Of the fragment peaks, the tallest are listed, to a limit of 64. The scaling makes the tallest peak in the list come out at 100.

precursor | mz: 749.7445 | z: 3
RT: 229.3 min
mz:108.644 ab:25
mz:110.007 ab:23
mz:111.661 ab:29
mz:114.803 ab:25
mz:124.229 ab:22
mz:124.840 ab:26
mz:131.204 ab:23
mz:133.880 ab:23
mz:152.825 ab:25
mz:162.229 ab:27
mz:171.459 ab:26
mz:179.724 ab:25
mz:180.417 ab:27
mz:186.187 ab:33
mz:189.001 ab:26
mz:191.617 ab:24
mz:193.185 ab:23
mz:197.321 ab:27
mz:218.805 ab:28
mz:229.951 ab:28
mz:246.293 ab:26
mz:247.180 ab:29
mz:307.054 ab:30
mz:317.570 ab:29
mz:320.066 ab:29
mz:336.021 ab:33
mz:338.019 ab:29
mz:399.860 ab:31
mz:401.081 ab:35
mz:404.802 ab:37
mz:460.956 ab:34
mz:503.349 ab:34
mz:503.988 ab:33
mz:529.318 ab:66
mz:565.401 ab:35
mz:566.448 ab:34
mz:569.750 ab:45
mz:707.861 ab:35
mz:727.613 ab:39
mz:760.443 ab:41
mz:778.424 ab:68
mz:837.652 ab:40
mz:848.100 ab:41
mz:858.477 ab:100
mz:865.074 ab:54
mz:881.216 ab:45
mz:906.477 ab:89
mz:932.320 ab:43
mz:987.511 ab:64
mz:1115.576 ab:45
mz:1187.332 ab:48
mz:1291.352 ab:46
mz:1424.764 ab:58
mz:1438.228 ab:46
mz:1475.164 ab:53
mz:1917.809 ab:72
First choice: [+229.1629]-EIGLTDEQIIQSIFNAAR
Certainty: good, 90%
Chemical formula: C96[13C]4H164N25[15N]O32
Protein match: Adenosine deaminase (MGAL_10B079906, A0A8B6FHJ8)
Taxon: Mytilus galloprovincialis
Observed mass: 2246.212 Da
Fragment matches: 858.477 [b6] | 906.477 [y8] | 778.424 [y7] | 529.318 [b3] | 987.511 [b7] | 1115.576 [b8]

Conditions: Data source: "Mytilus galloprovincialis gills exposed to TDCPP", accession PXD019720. Biological source: Mytilus galloprovincialis. Sample conditions: run type: fraction series; material: gills; mixed conditions: control, solvent control (acetone) and TDCPP 10 µg/L at 7 and 28 days; extract: high pH reversed-phase peptide fraction; fraction: fraction 6. Peptides were produced with trypsin as the protease. The instrument was LTQ Orbitrap Elite.